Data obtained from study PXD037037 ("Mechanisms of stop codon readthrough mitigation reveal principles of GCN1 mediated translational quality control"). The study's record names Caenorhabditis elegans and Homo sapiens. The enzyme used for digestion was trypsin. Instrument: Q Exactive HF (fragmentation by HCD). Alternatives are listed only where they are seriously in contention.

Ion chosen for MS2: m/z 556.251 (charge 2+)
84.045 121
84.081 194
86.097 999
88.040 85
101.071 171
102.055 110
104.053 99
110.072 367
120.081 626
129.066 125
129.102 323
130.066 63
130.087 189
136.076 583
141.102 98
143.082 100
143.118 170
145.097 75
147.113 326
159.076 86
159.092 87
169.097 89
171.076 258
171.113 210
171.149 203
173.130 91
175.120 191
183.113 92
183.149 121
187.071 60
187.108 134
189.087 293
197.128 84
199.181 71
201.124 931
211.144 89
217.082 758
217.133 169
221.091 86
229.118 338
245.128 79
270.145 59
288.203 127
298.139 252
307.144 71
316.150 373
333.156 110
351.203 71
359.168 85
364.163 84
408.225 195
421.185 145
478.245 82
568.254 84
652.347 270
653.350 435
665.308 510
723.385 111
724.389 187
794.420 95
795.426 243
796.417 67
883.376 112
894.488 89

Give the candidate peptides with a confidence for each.
1) DLSMPFGGC[Carbamidomethyl]K | secure, 99%

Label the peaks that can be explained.
- 147.113: y1
- 307.144: y2
- 364.163: y3
- 421.185: y4
- 568.254: y5
- 665.308: y6
- 333.156: y6²⁺
- 883.376: y8
- 229.118: b2
- 316.150: b3
- 129.102: y1-H2O
- 130.087: y1-NH3
- 298.139: b3-H2O
- 88.040: a1
- 201.124: a2
- 217.133: int PF-CO
- 245.128: int PF
- 84.081: imm(K-NH3)
- 86.097: imm(L/I)
- 104.053: imm(M)
- 120.081: imm(F)

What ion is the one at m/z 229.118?
The m/z 229.118 peak is b2, meaning the first 2 residues (DL), charge 1+.